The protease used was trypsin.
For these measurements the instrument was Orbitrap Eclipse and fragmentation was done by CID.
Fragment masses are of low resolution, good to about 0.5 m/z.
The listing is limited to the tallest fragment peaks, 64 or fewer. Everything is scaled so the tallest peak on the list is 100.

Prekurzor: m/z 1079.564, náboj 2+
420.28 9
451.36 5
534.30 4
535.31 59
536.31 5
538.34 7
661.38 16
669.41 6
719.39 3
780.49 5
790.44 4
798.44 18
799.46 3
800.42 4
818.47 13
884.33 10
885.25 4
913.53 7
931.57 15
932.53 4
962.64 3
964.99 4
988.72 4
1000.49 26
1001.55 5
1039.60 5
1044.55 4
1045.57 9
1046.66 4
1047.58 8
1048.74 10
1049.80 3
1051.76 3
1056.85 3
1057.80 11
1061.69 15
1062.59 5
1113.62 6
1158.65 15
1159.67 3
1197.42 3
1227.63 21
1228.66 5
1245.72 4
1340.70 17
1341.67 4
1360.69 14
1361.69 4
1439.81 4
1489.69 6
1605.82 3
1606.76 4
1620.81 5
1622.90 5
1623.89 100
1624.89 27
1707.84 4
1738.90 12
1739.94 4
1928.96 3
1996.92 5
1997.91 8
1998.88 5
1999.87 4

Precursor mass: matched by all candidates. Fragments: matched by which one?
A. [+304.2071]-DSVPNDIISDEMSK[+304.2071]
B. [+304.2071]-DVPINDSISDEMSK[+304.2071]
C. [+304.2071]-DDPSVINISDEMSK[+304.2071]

Answer: C
Tally of matched b and y ions: 18 for A, 16 for B and 24 for C.

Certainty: 0.99
Assignments:
y1+ 451.36
y2+ 538.34
y3+ 669.41
y4+ 798.44
y6+ 1000.49
y7+ 1113.62
y8+ 1227.63
y9+ 1340.70
y10+ 1439.81
y12+ 1623.89
y13+ 1738.90
b1+ 420.28
b2+ 535.31
b4+ 719.39
b5+ 818.47
b6+ 931.57
b7+ 1045.57
b8+ 1158.65
b9+ 1245.72
b10+ 1360.69
b11+ 1489.69
b12+ 1620.81
b13+ 1707.84
y4-H2O+ 780.49
y12-H2O+ 1605.82
y12-NH3+ 1606.76
b5-H2O+ 800.42
a5+ 790.44
b2+ isotope 536.31
y4+ isotope 799.46
b6+ isotope 932.53
y6+ isotope 1001.55
b7+ isotope 1046.66
b8+ isotope 1159.67
y9+ isotope 1341.67
b10+ isotope 1361.69
y12+ isotope 1624.89
y13+ isotope 1739.94